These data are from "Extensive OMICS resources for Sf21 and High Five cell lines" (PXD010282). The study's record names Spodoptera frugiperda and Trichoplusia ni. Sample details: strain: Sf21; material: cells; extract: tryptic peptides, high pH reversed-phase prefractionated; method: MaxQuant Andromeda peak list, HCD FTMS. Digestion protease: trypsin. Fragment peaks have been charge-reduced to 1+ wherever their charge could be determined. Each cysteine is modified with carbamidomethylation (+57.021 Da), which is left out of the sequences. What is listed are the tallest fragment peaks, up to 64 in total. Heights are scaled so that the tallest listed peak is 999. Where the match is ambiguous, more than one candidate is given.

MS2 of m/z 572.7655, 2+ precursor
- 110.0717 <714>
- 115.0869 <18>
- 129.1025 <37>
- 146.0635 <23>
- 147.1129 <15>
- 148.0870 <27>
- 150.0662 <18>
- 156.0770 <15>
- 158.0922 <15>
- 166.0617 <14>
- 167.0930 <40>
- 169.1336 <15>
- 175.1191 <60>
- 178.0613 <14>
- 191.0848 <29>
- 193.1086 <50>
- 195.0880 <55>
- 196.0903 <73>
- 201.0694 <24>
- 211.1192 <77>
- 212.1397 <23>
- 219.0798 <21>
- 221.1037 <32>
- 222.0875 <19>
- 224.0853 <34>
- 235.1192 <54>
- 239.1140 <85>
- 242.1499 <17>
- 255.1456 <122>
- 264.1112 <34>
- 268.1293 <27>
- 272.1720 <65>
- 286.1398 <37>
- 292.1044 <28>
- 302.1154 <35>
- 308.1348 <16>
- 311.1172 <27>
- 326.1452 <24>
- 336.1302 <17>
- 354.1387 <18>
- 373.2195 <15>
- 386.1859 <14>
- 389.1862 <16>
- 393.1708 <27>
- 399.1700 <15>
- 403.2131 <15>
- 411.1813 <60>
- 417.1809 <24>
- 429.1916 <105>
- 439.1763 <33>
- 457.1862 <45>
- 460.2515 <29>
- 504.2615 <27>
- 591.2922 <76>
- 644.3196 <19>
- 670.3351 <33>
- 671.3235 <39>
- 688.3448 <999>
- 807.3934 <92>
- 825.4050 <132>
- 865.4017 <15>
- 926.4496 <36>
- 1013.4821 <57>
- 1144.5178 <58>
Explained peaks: [(175.12, "y1"), (272.17, "y2"), (403.21, "y3"), (504.26, "y4"), (591.29, "y5"), (688.34, "y6"), (825.41, "y7"), (926.45, "y8"), (1013.48, "y9"), (219.08, "b2"), (457.19, "b4"), (158.09, "y1-NH3"), (255.15, "y2-NH3"), (386.19, "y3-NH3"), (670.34, "y6-H2O"), (671.32, "y6-NH3"), (807.39, "y7-H2O"), (201.07, "b2-H2O"), (302.12, "b3-H2O"), (439.18, "b4-H2O"), (191.08, "a2"), (429.19, "a4"), (1144.52, "precursor"), (211.12, "int TH-CO"), (221.10, "int TH-H2O"), (235.12, "int HP"), (239.11, "int TH"), (268.13, "int PST-H2O"), (286.14, "int PST"), (308.13, "int STH-H2O"), (326.15, "int STH"), (417.18, "int PSTM"), (110.07, "Imm-H")]
Top candidate: MSTHPSTMPR - high, 99%
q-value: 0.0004